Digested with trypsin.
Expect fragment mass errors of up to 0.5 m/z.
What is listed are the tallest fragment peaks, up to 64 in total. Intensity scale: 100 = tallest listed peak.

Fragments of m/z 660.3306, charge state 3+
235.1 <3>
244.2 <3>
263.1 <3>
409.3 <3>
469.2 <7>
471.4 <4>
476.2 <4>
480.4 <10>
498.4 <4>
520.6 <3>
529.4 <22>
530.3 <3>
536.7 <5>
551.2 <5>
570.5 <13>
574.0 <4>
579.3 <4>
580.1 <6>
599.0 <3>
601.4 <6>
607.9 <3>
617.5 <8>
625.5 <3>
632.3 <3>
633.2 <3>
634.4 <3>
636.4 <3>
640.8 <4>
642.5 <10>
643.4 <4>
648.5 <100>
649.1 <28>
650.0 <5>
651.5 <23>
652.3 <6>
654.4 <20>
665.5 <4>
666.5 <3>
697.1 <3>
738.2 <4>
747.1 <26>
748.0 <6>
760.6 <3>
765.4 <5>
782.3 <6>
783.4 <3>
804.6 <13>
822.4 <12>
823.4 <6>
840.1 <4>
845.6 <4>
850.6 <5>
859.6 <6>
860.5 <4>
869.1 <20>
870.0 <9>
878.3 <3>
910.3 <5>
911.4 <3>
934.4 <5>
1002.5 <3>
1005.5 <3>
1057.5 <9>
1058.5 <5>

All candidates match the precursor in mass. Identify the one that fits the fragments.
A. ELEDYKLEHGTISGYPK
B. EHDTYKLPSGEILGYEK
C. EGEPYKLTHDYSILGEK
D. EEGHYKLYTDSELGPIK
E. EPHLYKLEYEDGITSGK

A, ELEDYKLEHGTISGYPK.

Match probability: 98%
Fragment assignments:
* 244.2 = y(2) +PK
* 551.2 = y(5) +SGY
* 765.4 = y(7) +TI
* 822.4 = y(8) +G
* 480.4 = y(9)^2 +H
* 601.4 = y(11)^2 +LE
* 665.5 = y(12)^2 +K
* 747.1 = y(13)^2 +Y
* 804.6 = y(14)^2 +D
* 869.1 = y(15)^2 +E
* 607.9 = b(10)^2
* 632.3 = b(5)-18
* 570.5 = b(9)-18^2
* 654.4 = parent-18^3
* 823.4 = y(8)+i